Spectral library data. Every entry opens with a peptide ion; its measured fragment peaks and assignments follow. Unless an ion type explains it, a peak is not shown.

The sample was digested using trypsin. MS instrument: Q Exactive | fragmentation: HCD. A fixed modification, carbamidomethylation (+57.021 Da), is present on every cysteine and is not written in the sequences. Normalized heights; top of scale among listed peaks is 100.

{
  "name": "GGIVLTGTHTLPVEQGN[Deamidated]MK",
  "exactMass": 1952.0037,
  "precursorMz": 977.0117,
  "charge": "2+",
  "mz_values": [129.102, 130.086, 147.113, 197.129, 200.139, 213.160, 228.135, 239.114, 278.154, 299.208, 326.171, 327.203, 397.184, 450.203, 561.234, 578.261, 626.279, 689.290, 707.302, 836.463, 885.411, 903.425, 919.500, 937.510, 1016.507, 1032.587, 1050.595, 1117.555, 1254.614, 1412.683, 1513.736],
  "intensity_values": [28, 14, 26, 9, 13, 8, 89, 12, 49, 25, 10, 43, 9, 21, 15, 17, 21, 8, 17, 8, 9, 100, 12, 16, 20, 14, 15, 19, 15, 14, 13],
  "label": ["y1-18", "y1-17", "y1", "internal PV", "a3", "internal IV", "b3", "internal TH", "y2", "a4", "internal PVE", "b4", "internal TGTH", "y4", "y5-17", "y5", "internal PVEQGN[Deamidated]", "y6-18", "y6", "b9", "y8-18", "y8", "b10-18", "b10", "y9", "b11-18", "b11", "y10", "y11", "y13", "y14"]
}
Estimated confidence: 99%

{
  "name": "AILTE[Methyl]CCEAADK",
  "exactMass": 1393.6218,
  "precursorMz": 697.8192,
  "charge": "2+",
  "mz_values": [129.102, 130.086, 133.043, 147.113, 157.134, 185.129, 187.144, 197.129, 215.139, 245.113, 262.140, 290.081, 298.212, 321.069, 333.177, 361.118, 404.214, 450.111, 489.687, 521.147, 533.258, 693.289, 836.287, 853.318, 996.376, 1097.425, 1210.509],
  "intensity_values": [23, 9, 10, 17, 100, 64, 17, 7, 12, 7, 15, 8, 7, 10, 12, 13, 24, 14, 5, 10, 10, 18, 4, 30, 17, 23, 10],
  "label": ["y1-18", "y1-17", "immonium C(cam)", "y1", "a2", "b2", "internal LT-28", "internal LT-18", "internal LT", "y2-17", "y2", "internal CE", "b3", "internal CC", "y3", "internal CEA", "y4", "internal CCE", "y8-18^2", "internal CCEA", "y5", "y6", "y7-17", "y7", "y8", "y9", "y10"]
}
Estimated confidence: 90%